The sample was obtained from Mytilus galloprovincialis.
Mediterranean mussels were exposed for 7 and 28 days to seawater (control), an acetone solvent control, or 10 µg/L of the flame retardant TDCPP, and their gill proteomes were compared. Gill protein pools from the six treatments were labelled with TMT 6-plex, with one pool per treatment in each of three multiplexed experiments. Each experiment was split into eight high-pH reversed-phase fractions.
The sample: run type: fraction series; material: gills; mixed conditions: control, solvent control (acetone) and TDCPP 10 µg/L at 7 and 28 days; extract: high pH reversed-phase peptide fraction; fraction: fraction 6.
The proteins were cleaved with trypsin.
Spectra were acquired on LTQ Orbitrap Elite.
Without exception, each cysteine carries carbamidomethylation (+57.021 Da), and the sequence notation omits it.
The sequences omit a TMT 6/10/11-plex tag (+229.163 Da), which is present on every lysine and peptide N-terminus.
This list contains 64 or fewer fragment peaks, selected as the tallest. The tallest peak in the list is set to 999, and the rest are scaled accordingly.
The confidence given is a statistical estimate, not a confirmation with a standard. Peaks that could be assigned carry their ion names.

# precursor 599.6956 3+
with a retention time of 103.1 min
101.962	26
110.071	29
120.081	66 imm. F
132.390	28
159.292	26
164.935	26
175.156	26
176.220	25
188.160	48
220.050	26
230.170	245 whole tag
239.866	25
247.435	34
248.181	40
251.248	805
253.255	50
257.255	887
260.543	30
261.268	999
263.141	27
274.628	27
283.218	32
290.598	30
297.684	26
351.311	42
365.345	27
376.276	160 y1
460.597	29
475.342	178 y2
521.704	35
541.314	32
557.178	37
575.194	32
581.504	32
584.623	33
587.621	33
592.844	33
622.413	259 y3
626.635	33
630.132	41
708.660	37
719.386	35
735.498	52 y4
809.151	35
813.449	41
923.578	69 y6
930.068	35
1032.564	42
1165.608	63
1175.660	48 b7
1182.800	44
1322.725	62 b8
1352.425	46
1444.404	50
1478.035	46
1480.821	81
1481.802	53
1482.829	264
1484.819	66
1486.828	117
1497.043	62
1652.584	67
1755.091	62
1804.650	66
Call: GKDDSTLFVK
P(correct): 90%
Molecular formula: C73[13C]12H140N15[15N]3O23
Monoisotopic mass: 1796.0652 Da
Error: -0.1 ppm
Intensity explained: 18%
Bonds covered: 5 of 9
Precursor neutral mass: 1796.065 Da